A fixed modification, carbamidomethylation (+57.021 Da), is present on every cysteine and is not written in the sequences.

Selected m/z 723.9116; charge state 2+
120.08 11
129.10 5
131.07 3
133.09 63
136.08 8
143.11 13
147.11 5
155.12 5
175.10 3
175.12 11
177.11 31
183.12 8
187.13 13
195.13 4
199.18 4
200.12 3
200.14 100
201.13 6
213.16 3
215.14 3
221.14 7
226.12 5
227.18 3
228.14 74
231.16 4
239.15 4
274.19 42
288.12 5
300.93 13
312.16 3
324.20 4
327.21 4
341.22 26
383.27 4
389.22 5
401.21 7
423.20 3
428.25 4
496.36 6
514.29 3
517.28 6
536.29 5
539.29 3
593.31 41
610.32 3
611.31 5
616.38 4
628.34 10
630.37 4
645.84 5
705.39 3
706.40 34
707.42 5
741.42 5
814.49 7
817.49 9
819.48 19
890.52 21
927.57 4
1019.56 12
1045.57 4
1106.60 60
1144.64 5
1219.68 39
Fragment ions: y1 +R (175.12); y2 +V (274.19); y3 +D (389.22); y4 +F (536.29); y5 +G (593.31); y6 +L (706.40); y7 +I (819.48); y8 +A (890.52); y9 +E (1019.56); y10 +S (1106.60); y11 +I (1219.68); b2 +NI (228.14); b3 +I (341.22); b4 +S (428.25); b6 +EA (628.34); b7 +I (741.42); b3-NH3 (324.20); b5-H2O (539.29); b6-NH3 (611.31); a2 (200.14); int(IS-H2O) (183.12); int(II-CO) (199.18); int(IS) (201.13); int(II) (227.18); int(SEA) (288.12); int(ISEA) (401.21); imm. F (120.08)
Assignment: NIISEAILGFDVR
Conf.: 99%
Other contenders: n/a
Elemental formula: C65H107N17O20; Calculated mass: 1445.7878 Da; Mass error: +14.4 ppm; Explained intensity: 67%; From protein: Enolase (eno, A0AAW9JYH5); Location: 73-85; Organism: Carnobacterium maltaromaticum; Order taken from the database: N1-I2

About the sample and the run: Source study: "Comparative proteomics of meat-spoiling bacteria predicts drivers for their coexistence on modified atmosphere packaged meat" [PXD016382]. Sample details: material: bacterial cells; medium: meat simulation medium; time: exponential growth phase. The protease here was trypsin. Precursors were fragmented using HCD; instrument: Q Exactive HF-X.